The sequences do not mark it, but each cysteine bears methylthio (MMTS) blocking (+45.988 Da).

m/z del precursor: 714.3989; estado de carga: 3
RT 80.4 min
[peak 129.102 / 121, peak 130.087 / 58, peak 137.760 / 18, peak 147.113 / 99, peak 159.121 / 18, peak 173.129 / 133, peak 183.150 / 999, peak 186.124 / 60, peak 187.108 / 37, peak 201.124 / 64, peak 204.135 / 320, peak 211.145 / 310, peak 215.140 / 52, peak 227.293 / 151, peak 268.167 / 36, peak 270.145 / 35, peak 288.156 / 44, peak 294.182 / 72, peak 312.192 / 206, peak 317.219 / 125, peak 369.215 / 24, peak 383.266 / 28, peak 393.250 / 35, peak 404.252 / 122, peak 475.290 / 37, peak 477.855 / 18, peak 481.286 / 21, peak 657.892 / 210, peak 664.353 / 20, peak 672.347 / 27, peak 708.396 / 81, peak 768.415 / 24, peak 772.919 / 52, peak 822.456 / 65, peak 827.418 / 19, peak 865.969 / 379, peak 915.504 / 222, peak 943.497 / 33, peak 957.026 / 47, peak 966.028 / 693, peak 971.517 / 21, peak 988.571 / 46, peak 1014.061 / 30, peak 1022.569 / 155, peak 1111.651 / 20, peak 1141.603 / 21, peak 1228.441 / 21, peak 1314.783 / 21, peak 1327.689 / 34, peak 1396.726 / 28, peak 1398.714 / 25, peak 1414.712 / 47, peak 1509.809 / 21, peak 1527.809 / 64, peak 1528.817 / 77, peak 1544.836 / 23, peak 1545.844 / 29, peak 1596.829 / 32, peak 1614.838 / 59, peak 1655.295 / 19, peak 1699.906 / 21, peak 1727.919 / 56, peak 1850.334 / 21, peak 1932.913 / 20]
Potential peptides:
1. PITVSVDDGIRPTTTLASLGK (99%)
Theoretical neutral mass: 2140.1739 Da | Precursor mass error: +0.4 ppm | Intensity explained: 86% | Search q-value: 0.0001 | Protein: 3-ketoacyl-CoA thiolase 2, peroxisomal (PED1, Q56WD9) | Residues: 255-275 | Order taken from the database: G9-R11, P12-L16
Assigned peaks:
ion	m/z
y1	147.113
y2	204.135
y3	317.219
y4	404.252
y5	475.290
y10	988.571
y13	1314.783
y13++	657.892
y15	1544.836
y15++	772.919
y16++	822.456
y17++	865.969
y18++	915.504
y19++	966.028
y20++	1022.569
b2	211.145
b3	312.192
b8	827.418
y1-H2O	129.102
y1-NH3	130.087
y2-H2O	186.124
y2-NH3	187.108
y15-NH3	1527.809
y19-H2O++	957.026
y20-NH3++	1014.061
b3-H2O	294.182
b4-H2O	393.250
b15-H2O++	768.415
a2	183.150
p-H2O+++	708.396
int(TV-CO)	173.129
int(TV)	201.124
int(IT)	215.140
int(TVS-H2O)	270.145
int(TVS)	288.156
y15-NH3 13C	1528.817
y15 13C	1545.844

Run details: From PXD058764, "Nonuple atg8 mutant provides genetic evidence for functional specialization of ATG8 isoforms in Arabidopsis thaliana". The sample material stems from Arabidopsis thaliana. Sample details: strain: Col-0; material: seedlings, 7-day-old; extract: streptavidin pull-down of biotinylated proteins, on-bead trypsin digest. The protease used was trypsin. Acquisition details: instrument Orbitrap Exploris 480, fragmentation HCD.